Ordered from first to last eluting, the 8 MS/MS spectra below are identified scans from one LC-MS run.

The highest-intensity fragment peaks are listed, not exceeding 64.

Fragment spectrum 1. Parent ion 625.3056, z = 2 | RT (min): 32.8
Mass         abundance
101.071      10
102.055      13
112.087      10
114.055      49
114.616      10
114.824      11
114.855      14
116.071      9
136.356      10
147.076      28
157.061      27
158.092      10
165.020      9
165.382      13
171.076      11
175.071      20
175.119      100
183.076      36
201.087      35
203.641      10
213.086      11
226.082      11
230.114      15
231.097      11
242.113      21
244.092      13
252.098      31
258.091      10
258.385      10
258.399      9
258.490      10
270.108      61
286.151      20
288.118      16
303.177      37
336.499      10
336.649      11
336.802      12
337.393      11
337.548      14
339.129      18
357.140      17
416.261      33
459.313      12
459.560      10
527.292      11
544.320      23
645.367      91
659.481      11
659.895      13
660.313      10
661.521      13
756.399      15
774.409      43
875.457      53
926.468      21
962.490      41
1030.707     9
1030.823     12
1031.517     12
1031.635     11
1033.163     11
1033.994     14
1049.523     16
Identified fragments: 175.119: y_1 +R | 303.177: y_2 +Q | 416.261: y_3 +L | 544.320: y_4 +Q | 645.367: y_5 +T | 774.409: y_6 +E | 875.457: y_7 +T | 962.490: y_8 +S | 1049.523: y_9 +S | 114.055: b_1 +[Acetyl]-A | 201.087: b_2 +S | 288.118: b_3 +S | 158.092: y_1-NH3 | 286.151: y_2-NH3 | 527.292: y_4-NH3 | 756.399: y_6-H2O | 1031.517: y_9-H2O | 183.076: b_2-H2O | 270.108: b_3-H2O | 357.140: b_4-H2O | 147.076: internal-SS-CO | 157.061: internal-SS-H2O | 175.071: internal-SS | 213.086: internal-TE-H2O | 230.114: internal-TQ | 231.097: internal-TE | 101.071: imm(Q) | 102.055: imm(E) | 112.087: imm(R-NH3)
Best candidate: [Acetyl]-ASSSTETQLQR
Reliability: high
Bonds covered: 10 of 10; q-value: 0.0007

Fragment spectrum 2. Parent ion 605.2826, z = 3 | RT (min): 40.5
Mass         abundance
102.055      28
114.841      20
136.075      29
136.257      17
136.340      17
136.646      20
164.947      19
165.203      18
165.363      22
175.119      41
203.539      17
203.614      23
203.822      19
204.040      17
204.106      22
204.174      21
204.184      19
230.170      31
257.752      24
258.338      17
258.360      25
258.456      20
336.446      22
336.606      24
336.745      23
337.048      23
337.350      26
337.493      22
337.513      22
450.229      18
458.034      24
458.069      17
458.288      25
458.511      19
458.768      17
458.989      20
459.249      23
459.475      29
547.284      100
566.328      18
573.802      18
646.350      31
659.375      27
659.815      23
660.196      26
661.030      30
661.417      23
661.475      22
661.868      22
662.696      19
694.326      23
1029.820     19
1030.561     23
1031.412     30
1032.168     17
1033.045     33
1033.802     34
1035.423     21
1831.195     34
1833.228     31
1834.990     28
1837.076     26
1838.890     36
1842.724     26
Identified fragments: 175.119: y_1 +R | 450.229: y_4 +TSS | 646.350: y_6 +VP | 694.326: b_4 | 102.055: imm(E) | 230.170: cleaved tag
Best candidate: [TMT6plex]-SETM[Oxidation]ETEDVPTSSR
Reliability: fairly high
Bonds covered: 4 of 13; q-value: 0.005

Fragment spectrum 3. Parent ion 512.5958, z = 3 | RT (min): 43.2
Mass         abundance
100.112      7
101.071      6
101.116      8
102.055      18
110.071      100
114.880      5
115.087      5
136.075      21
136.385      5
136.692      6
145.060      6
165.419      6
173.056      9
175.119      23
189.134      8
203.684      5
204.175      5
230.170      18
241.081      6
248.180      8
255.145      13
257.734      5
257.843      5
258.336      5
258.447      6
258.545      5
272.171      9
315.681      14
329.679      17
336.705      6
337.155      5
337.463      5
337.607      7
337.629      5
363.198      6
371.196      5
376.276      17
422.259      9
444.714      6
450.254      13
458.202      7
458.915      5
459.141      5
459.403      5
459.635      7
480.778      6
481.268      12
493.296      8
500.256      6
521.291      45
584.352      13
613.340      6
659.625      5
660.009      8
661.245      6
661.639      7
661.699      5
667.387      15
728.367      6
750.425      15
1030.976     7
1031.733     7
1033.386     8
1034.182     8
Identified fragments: 175.119: y_1 +R | 272.171: y_2 +P | 584.352: y_5 +AIQ | 450.254: b_2 +[TMT6plex]-GY | 521.291: b_3 +A | 329.679: b_4^2 +H | 255.145: y_2-NH3 | 667.387: y_6-CH4SO | 422.259: a_2 | 493.296: a_3 | 101.071: imm(Q) | 110.071: imm(H) | 136.075: imm(Y) | 230.170: cleaved tag
Best candidate: [TMT6plex]-GYAHM[Oxidation]M[Oxidation]AIQPR
Reliability: fairly high
Bonds covered: 6 of 10; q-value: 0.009

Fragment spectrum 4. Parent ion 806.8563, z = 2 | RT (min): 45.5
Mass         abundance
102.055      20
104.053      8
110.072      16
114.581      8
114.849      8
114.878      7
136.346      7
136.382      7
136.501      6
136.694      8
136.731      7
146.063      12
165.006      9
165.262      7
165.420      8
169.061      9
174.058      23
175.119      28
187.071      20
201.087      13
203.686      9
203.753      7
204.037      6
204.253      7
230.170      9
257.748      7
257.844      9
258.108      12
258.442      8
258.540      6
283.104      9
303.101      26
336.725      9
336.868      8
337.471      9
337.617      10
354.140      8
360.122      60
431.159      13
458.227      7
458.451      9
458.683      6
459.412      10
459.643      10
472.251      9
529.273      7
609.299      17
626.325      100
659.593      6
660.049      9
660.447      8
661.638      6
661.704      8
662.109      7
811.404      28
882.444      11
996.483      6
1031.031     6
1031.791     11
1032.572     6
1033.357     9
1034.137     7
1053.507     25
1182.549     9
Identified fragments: 175.119: y_1 +R | 472.251: y_4 +PAE | 529.273: y_5 +G | 626.325: y_6 +P | 811.404: y_8 +GQ | 882.444: y_9 +A | 996.483: y_10 +N | 1053.507: y_11 +G | 1182.549: y_12 +E | 174.058: b_1 +[Acetyl]-M | 303.101: b_2 +E | 360.122: b_3 +G | 431.159: b_4 +A | 609.299: y_6-NH3 | 146.063: a_1 | 169.061: internal-EG-H2O | 187.071: internal-EG | 201.087: internal-AE | 258.108: internal-EGA | 102.055: imm(E) | 104.053: imm(M)
Best candidate: [Acetyl]-MEGAEGNAGQPGPAER
Reliability: high
Bonds covered: 12 of 15; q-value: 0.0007

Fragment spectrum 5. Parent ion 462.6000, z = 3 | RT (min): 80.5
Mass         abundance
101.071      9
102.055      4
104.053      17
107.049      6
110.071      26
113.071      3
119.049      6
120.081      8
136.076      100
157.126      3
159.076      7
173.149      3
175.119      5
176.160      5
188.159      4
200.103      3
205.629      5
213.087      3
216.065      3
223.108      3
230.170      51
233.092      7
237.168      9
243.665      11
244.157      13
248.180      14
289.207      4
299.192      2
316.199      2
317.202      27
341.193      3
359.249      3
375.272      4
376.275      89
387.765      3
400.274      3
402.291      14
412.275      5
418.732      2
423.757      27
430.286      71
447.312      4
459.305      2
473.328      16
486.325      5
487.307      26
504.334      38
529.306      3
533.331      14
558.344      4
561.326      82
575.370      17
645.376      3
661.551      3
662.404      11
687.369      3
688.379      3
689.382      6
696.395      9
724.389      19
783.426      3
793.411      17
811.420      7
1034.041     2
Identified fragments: 376.275: y_1 +K[TMT6plex] | 504.334: y_2 +Q | 575.370: y_3 +A | 662.404: y_4 +S | 317.202: b_1 +[TMT6plex]-S | 430.286: b_2 +L | 561.326: b_3 +M | 724.389: b_4 +Y | 811.420: b_5 +S | 359.249: y_1-NH3 | 486.325: y_2-H2O | 487.307: y_2-NH3 | 244.157: y_2-NH3^2 | 558.344: y_3-NH3 | 645.376: y_4-NH3 | 412.275: b_2-H2O | 793.411: b_5-H2O | 289.207: a_1 | 402.291: a_2 | 533.331: a_3 | 696.395: a_4 | 783.426: a_5 | 159.076: internal-SA | 200.103: internal-AQ | 101.071: imm(Q) | 104.053: imm(M) | 136.076: imm(Y) | 230.170: cleaved tag
Best candidate: [TMT6plex]-SLMYSAQK[TMT6plex]
Reliability: high
Bonds covered: 7 of 7; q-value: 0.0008

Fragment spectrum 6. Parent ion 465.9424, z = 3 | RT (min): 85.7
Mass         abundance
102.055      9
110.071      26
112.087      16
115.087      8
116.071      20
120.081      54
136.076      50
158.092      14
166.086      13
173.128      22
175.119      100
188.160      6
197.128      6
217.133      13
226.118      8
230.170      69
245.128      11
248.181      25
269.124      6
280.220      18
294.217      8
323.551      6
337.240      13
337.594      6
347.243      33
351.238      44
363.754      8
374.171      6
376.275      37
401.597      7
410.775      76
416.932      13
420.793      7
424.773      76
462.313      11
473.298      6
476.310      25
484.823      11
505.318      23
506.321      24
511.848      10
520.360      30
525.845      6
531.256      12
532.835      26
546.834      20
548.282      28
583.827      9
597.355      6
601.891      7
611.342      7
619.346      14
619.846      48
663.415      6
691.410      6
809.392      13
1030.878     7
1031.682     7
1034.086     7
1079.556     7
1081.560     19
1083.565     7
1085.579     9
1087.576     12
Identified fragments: 175.119: y_1 +R | 226.118: y_3^2 +FE | 548.282: y_4 +P | 809.392: y_6 +NF | 294.217: b_1^2 +[TMT6plex]-K[TMT6plex] | 351.238: b_2^2 +N | 424.773: b_3^2 +F | 473.298: b_4^2 +P | 546.834: b_5^2 +F | 158.092: y_1-NH3 | 531.256: y_4-NH3 | 374.171: internal-PFE | 102.055: imm(E) | 112.087: imm(R-NH3) | 120.081: imm(F) | 230.170: cleaved tag
Best candidate: [TMT6plex]-K[TMT6plex]NFPFER
Reliability: high
Bonds covered: 6 of 6; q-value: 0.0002

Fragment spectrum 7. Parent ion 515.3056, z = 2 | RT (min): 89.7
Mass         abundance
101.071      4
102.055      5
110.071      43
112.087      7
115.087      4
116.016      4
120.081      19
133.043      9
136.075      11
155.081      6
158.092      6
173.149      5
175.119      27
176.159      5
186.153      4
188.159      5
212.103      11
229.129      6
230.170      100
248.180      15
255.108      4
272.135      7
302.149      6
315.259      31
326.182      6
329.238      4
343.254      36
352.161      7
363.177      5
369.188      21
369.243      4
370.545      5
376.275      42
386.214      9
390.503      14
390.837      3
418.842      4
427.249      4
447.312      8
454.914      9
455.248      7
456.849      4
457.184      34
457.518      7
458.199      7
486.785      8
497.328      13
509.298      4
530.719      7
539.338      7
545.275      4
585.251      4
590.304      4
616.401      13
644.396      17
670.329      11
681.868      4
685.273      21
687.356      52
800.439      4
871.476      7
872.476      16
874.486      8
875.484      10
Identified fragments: 175.119: y_1 +R | 386.214: y_3 +PN | 590.304: y_5 +GF | 687.356: y_6 +P | 343.254: b_1 +[TMT6plex]-L | 497.328: b_3 +PG | 644.396: b_4 +F | 158.092: y_1-NH3 | 272.135: y_2-NH3 | 369.188: y_3-NH3 | 670.329: y_6-NH3 | 315.259: a_1 | 616.401: a_4 | 302.149: internal-PGF | 112.087: imm(R-NH3) | 120.081: imm(F) | 230.170: cleaved tag
Best candidate: [TMT6plex]-LPGFPNR
Reliability: high
Bonds covered: 5 of 6; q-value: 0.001

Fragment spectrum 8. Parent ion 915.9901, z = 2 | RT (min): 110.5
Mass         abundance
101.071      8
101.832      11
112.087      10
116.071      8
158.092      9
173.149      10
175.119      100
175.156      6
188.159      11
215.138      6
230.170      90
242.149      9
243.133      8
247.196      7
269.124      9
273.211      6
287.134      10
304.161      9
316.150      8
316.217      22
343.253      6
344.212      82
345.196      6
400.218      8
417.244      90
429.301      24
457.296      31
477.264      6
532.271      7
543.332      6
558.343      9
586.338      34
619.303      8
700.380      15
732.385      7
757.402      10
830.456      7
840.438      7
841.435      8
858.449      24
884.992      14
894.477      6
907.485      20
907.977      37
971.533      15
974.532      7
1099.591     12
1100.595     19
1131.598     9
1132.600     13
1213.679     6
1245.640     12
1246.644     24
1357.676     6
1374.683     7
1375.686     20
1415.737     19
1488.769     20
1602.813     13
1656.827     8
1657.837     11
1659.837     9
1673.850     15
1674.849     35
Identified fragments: 175.119: y_1 +R | 304.161: y_2 +E | 417.244: y_3 +L | 532.271: y_4 +D | 619.303: y_5 +S | 732.385: y_6 +L | 1131.598: y_10 | 1245.640: y_11 +N | 1374.683: y_12 +E | 344.212: b_1 +[TMT6plex]-N | 457.296: b_2 +L | 586.338: b_3 +E | 700.380: b_4 +N | 757.402: b_5 +G | 858.449: b_6 +T | 971.533: b_7 +L | 1099.591: b_8 +Q | 158.092: y_1-NH3 | 287.134: y_2-NH3 | 400.218: y_3-NH3 | 840.438: b_6-H2O | 316.217: a_1 | 429.301: a_2 | 558.343: a_3 | 830.456: a_6 | 215.138: internal-TL | 242.149: internal-LQ | 243.133: internal-LE | 316.150: internal-LSD | 101.071: imm(Q) | 112.087: imm(R-NH3) | 230.170: cleaved tag | 841.435: b_6-H2O 13C | 1132.600: y_10 13C
Best candidate: [TMT6plex]-NLENGTLQLSDLER
Reliability: high
Bonds covered: 13 of 13; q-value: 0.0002

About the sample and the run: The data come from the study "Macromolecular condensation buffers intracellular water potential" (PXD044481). Organism(s): Mus musculus. Digestion: trypsin. The measurements used Q Exactive as the mass spectrometer and HCD for fragmentation.